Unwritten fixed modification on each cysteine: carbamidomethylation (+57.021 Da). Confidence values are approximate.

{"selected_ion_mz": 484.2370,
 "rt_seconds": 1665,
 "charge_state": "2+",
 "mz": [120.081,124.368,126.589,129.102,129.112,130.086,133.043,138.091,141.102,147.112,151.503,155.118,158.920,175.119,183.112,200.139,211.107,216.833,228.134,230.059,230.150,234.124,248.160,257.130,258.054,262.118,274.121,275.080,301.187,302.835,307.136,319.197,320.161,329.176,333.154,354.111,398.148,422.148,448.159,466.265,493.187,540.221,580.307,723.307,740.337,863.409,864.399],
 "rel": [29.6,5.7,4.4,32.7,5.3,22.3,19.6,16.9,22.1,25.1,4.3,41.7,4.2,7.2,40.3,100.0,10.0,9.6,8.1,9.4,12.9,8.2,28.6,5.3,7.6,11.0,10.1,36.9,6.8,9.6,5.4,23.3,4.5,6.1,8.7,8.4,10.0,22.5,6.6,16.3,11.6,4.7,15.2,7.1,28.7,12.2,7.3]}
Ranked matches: {"NLCNFATK": 0.99}
PTMs: only the fixed ones
Formula: C41H66N12O13S
Error: +0.2 ppm
Matched intensity: 66%
Backbone bonds with an ion: 6 of 7
From protein: Glyoxalase (elbB, B4EXM9)
Position in protein: 100-107
Observed mass: 966.459 Da
Order not fixed by the main ion series: N1-L2
Fragment annotation: F immonium at 120.08, y1-18 at 129.10, y1-17 at 130.09, C(cam) immonium at 133.04, y1 at 147.11, a2 at 200.14, b2-17 at 211.11, b2 at 228.13, y2-18 at 230.15, internal-NF-28 at 234.12, y2 at 248.16, internal-NF at 262.12, internal-LC at 274.12, internal-CN at 275.08, y3-18 at 301.19, y3 at 319.20, internal-FAT at 320.16, internal-NFA at 333.15, internal-CNF at 422.15, y4 at 466.27, internal-CNFA at 493.19, y5 at 580.31, y6-17 at 723.31, y6 at 740.34

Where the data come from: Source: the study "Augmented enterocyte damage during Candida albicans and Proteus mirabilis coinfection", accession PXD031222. Organisms in this study: Candida albicans and Proteus mirabilis HI4320. Sample details: strain: HI4320; medium: KBM cell culture medium; treatment: none (unconditioned medium); time: 5 h. Digestion: trypsin. MS used: Q Exactive HF.